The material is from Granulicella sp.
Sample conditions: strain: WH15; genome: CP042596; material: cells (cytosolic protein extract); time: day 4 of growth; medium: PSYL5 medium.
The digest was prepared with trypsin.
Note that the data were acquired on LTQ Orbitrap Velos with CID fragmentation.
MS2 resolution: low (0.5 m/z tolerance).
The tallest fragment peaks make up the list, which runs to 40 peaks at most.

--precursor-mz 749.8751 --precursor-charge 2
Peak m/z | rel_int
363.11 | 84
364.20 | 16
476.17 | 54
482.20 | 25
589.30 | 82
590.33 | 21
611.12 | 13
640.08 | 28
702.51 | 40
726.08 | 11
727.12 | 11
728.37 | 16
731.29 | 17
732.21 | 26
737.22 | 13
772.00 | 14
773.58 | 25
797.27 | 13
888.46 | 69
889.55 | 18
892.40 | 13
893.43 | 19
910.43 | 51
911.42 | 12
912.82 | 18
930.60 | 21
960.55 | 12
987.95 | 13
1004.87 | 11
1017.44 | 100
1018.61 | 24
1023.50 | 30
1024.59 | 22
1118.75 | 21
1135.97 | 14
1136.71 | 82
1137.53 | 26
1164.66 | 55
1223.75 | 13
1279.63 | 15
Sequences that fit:
1. GYNFEDAILISEK (confidence 99%)
Mods: none
Elemental formula: C68H103N15O23
Theoretical neutral mass: 1497.7351 Da
Mass error: +0.3 ppm
Identified fragments: 363.11 [y3] | 364.20 [y3 isotope] | 476.17 [y4] | 482.20 [b4] | 589.30 [y5] | 590.33 [y5 isotope] | 611.12 [b5] | 640.08 [y11^2] | 702.51 [y6] | 773.58 [y7] | 797.27 [b7] | 888.46 [y8] | 889.55 [y8 isotope] | 892.40 [b8-H2O] | 893.43 [b8-NH3] | 910.43 [b8] | 911.42 [b8 isotope] | 1017.44 [y9] | 1018.61 [y9 isotope] | 1023.50 [b9] | 1024.59 [b9 isotope] | 1136.71 [b10] | 1137.53 [b10 isotope] | 1164.66 [y10] | 1223.75 [b11]